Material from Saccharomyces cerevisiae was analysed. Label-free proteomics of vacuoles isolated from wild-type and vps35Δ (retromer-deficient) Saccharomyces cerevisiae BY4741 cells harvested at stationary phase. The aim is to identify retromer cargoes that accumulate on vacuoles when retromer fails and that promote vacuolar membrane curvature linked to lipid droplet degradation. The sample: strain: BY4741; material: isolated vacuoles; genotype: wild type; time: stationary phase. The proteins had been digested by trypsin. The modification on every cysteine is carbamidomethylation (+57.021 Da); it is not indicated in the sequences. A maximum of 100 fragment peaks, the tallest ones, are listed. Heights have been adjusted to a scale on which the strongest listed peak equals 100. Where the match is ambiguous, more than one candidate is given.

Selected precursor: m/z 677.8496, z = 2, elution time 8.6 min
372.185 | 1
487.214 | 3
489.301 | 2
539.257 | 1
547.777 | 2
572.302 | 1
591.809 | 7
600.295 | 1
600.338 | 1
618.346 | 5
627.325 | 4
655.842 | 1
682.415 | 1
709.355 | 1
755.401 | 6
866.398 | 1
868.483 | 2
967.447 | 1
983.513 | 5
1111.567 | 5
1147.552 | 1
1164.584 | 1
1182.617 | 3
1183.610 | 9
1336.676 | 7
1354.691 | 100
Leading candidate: TAAQDIHETQLK
Certainty: 99%
PTMs: none | Elemental formula: C57H95N17O21 | Matched intensity: 87% | Bond coverage: 9 of 11 | Species: Saccharomyces cerevisiae | Measured neutral mass: 1353.685 Da | Stretches of unproven order: Q10-K12
Explained peaks: 372.185 [b4]; 487.214 [b5]; 489.301 [y4]; 539.257 [b10-H2O^2]; 547.777 [y9-NH3^2]; 572.302 [a6]; 591.809 [y10^2]; 600.295 [b6]; 600.338 [y5-H2O]; 618.346 [y5]; 627.325 [y11^2]; 755.401 [y6]; 866.398 [b8]; 868.483 [y7]; 967.447 [b9]; 983.513 [y8]; 1111.567 [y9]; 1164.584 [y10-H2O]; 1182.617 [y10]; 1354.691 [parent]